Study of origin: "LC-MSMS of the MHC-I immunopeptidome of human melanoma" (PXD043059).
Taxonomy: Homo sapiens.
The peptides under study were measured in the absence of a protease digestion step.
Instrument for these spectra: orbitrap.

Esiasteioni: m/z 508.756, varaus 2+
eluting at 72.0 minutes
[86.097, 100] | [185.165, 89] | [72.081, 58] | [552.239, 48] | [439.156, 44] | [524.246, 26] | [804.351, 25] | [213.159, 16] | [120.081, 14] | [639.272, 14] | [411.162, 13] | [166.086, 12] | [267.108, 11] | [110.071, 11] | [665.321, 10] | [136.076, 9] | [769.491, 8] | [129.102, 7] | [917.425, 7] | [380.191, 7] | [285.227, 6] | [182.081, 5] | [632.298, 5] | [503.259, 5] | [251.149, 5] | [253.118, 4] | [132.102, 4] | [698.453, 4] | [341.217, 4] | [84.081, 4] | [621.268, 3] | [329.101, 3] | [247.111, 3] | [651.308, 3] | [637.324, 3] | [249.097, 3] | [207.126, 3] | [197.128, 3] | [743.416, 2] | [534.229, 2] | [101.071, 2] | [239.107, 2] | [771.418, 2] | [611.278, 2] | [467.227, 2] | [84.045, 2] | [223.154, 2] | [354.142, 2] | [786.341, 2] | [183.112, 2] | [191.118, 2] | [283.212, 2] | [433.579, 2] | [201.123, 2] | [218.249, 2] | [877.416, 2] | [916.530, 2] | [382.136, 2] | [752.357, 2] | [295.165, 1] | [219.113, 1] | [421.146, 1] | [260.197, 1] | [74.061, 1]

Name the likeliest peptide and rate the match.
VIGDEHISF
How sure: confident

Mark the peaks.
* 166.086 = y1 +F
* 253.118 = y2 +S
* 503.259 = y4 +HI
* 632.298 = y5 +E
* 804.351 = y7 +GD
* 917.425 = y8 +I
* 213.159 = b2 +VI
* 651.308 = b6
* 786.341 = y7-H2O
* 185.165 = a2
* 183.112 = internal-IS-H2O
* 201.123 = internal-IS
* 223.154 = internal-HI-CO
* 249.097 = internal-EH-H2O
* 251.149 = internal-HI
* 267.108 = internal-EH
* 380.191 = internal-EHI
* 382.136 = internal-DEH
* 439.156 = internal-GDEH
* 467.227 = internal-EHIS
* 72.081 = imm V
* 84.045 = imm E-H2O
* 86.097 = imm L/I
* 110.071 = imm H
* 120.081 = imm F

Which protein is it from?
Protein mago nashi homolog 2 (MAGOHB, Q96A72), residues 93 to 101; the same sequence is also encoded elsewhere (other genes: 1).

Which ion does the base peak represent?
The peak at m/z 86.097 is imm L/I: the immonium ion of leucine or isoleucine.

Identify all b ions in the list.
b2 and b6.